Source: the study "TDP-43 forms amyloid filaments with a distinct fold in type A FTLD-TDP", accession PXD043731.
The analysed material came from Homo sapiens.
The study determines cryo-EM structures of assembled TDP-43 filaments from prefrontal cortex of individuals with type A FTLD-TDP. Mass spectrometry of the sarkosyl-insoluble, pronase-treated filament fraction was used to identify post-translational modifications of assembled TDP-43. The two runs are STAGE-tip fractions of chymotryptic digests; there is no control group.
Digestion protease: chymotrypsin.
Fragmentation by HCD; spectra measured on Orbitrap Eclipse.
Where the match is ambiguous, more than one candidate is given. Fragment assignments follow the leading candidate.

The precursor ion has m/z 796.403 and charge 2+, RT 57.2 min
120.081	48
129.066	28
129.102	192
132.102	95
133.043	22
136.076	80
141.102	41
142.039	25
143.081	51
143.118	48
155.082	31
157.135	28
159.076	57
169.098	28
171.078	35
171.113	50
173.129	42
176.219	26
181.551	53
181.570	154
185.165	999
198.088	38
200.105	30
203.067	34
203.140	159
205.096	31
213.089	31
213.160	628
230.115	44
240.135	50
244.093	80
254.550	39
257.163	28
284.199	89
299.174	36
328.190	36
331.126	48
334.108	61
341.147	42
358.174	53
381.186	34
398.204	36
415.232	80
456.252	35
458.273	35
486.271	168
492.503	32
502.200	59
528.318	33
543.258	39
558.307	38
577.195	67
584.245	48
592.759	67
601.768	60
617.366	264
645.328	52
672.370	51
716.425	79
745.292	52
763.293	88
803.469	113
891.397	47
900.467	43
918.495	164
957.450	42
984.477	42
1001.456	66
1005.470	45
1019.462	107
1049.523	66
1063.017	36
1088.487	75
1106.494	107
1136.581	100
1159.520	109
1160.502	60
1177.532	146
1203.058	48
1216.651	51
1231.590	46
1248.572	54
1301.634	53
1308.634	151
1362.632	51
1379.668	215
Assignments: y1 = 132.102, y2 = 203.140, y6 = 617.366, y7 = 716.425, y8 = 803.469, y9 = 918.495, y10 = 1049.523, y11 = 1136.581, y13 = 1308.634, y14 = 1379.668, b2 = 213.160, b3 = 284.199, b5 = 456.252, b12 = 1231.590, y9-H2O = 900.467, y14-NH3 = 1362.632, b10-H2O = 957.450, b11-H2O++ = 543.258, b13-NH3 = 1301.634, a2 = 185.165, int AG = 129.066, int AA = 143.081, int VA-CO = 143.118, int SA = 159.076, int VA = 171.113, int DS = 203.067, int SAA = 230.115, int AGD = 244.093, int KQ = 257.163, int AGDS = 331.126, int DSM = 334.108, int QSAA = 358.174, int KQSA = 415.232
Peptide: LVAGDSMDSVKQSAAL, 99%
Mods: none
Molecular formula: C66H114N18O25S
Calculated monoisotopic mass: 1590.7923 Da
Explained intensity: 57%
Backbone bonds with an ion: 11 of 15
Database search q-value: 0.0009
Protein: AP-2 complex subunit alpha-1 (AP2A1, O95782)
Observed mass: 1590.791 Da
Peptide ends: one end was not made by the enzyme